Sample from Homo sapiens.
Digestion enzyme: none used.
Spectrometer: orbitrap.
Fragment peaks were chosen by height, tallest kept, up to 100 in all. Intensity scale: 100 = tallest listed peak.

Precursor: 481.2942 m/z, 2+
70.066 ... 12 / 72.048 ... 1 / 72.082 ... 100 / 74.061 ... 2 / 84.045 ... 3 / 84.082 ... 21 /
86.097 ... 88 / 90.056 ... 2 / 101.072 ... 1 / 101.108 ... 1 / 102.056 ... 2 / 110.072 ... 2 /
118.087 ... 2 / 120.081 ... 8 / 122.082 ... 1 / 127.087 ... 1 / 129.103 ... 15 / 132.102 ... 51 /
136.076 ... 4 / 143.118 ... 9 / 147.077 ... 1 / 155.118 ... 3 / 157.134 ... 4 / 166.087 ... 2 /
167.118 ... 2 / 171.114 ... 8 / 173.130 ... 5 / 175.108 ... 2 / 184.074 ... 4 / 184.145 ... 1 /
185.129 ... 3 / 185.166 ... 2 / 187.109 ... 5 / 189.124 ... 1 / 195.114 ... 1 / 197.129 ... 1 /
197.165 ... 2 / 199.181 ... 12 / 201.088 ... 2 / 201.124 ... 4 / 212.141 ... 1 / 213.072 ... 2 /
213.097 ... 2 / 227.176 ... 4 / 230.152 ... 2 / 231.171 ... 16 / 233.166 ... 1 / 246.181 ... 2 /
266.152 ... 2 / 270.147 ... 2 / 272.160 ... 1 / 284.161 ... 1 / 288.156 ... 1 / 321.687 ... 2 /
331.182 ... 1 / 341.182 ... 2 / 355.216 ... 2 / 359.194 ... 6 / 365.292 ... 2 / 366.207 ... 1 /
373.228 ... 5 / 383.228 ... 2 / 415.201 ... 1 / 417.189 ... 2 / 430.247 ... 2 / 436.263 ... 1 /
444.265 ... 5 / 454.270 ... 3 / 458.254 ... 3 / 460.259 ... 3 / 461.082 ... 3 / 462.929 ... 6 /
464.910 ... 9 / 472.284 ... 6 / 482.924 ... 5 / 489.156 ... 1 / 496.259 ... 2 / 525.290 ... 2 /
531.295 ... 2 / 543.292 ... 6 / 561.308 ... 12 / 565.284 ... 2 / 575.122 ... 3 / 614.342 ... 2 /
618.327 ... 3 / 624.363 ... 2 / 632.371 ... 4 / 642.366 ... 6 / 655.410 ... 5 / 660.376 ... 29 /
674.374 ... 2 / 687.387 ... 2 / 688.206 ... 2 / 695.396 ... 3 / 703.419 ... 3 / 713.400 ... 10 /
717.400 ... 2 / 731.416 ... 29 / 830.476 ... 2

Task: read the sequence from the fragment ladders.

Precursor record: m/z 481.2942 | charge 2+ | neutral mass 960.574 Da.

b series, read from the N-terminus, starting from a proton (1.007):
b? 373.228: +372.221 = a stretch of undetermined residues
b? 460.259: +87.031 = S
b? 561.308: +101.049 = T
b? 660.376: +99.068 = V
b? 731.416: +71.040 = A
b? 830.476: +99.060 = V
Taking water and the last b ion from MH+ leaves 113.09 = L/I

So far the sequence reads [gap 372.221]STVAVL, with masses in place of the unread parts. I and L are not distinguished.

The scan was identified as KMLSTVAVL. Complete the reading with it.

- KML: calculated 372.220, observed 372.221
The peptide's calculated mass is 960.568 Da.

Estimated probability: 99%
Peak labels: 72.08 (imm. V), 74.06 (imm. T), 84.08 (imm. K-NH3), 86.10 (imm. L/I), 101.11 (a1), 132.10 (y1), 143.12 (int VA-CO), 171.11 (int VA), 173.13 (int LS-CO), 201.12 (int LS), 231.17 (y2), 270.15 (int STV-H2O), 272.16 (int TVA), 288.16 (int STV), 321.69 (b6-H2O(2+)), 355.22 (b3-H2O), 359.19 (int STVA), 366.21 (b7(2+)), 373.23 (b3), 460.26 (b4), 472.28 (prec-H2O(2+)), 543.29 (b5-H2O), 561.31 (b5), 642.37 (b6-H2O), 660.38 (b6), 703.42 (a7), 713.40 (b7-H2O), 731.42 (b7), 830.48 (b8)